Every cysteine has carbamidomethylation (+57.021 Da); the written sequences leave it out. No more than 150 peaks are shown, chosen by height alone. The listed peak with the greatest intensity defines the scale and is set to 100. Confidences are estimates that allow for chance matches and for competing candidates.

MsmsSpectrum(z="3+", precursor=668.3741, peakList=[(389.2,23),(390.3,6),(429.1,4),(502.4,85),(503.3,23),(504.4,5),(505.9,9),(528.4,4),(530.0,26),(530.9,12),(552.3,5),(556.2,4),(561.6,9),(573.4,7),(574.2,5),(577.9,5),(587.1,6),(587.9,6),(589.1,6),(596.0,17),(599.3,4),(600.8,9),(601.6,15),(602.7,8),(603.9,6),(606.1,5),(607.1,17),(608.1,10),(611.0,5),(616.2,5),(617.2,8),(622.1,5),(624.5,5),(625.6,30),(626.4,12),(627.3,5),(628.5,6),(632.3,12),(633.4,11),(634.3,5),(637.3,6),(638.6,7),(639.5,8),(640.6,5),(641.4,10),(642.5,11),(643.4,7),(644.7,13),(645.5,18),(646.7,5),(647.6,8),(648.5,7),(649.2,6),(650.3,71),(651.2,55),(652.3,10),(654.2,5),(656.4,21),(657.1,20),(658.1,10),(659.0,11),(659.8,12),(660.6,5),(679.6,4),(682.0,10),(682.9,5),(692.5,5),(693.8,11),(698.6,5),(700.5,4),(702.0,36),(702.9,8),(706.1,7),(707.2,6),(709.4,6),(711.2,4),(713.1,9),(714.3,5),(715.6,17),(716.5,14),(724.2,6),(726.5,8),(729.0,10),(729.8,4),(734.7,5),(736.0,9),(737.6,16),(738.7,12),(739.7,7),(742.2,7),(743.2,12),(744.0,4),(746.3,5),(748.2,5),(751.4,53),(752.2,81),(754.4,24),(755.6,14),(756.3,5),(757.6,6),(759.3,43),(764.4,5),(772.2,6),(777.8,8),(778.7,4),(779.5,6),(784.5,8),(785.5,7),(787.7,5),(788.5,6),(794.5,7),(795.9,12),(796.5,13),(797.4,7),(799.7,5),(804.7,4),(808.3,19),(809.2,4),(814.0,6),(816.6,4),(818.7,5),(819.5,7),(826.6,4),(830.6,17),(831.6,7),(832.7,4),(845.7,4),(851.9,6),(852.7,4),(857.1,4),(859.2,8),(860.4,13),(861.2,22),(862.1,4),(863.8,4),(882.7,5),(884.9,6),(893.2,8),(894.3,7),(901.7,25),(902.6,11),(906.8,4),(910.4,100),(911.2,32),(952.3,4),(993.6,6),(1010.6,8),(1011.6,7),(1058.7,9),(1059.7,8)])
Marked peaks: y3 (389.2) | y4 (502.4) | y6 (715.6) | y7 (830.6) | y9^2 (561.6) | y10^2 (625.6) | y11^2 (682.0) | y15^2 (910.4) | b5 (528.4) | b6 (641.4) | b7 (754.4) | b9 (1010.6) | b9^2 (505.9) | b12^2 (702.0) | b13^2 (751.4) | b14^2 (808.3) | a7 (726.5) | y3 iso1 (390.3) | y4 iso1 (503.3) | b7 iso1 (755.6) | y7 iso1 (831.6)
Call: AIVEDLIKQYDNVLTLR
Probability: 99%
Other contenders: nothing close
Formula: C90H151N23O28 | Calculated mass: 2002.1099 Da | Matched intensity: 29% | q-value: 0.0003 | From protein: NAD-dependent epimerase/dehydratase (EZY22, A2PZD2) | Residues: 148-164 | Protein's organism: Chlamydomonas reinhardtii | Precursor neutral mass: 2002.100 Da

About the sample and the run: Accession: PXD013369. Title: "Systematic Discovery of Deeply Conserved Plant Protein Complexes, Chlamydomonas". Species sampled: Chlamydomonas reinhardtii. Co-fractionation mass spectrometry (CF-MS) of Chlamydomonas reinhardtii native protein extracts, used to find conserved plant protein complexes. Whole-organism extract of strain UTEX 90 was separated by size exclusion and by ion exchange chromatography. An attempted nuclear extract of the cell-wall-less strain UTEX 2337 was separated by size exclusion. Each fraction was analysed by LC-MS/MS. Sample conditions: run type: fraction series; strain: UTEX 2337 (cell wall-less); material: whole cells; extract: nuclear extract (CelLytic PN kit); method: size exclusion fractionation (BioSep-SEC-s4000), Orbitrap Fusion; fraction: 34. Digestion protease: trypsin. Fragment m/z values are accurate only to about 0.5.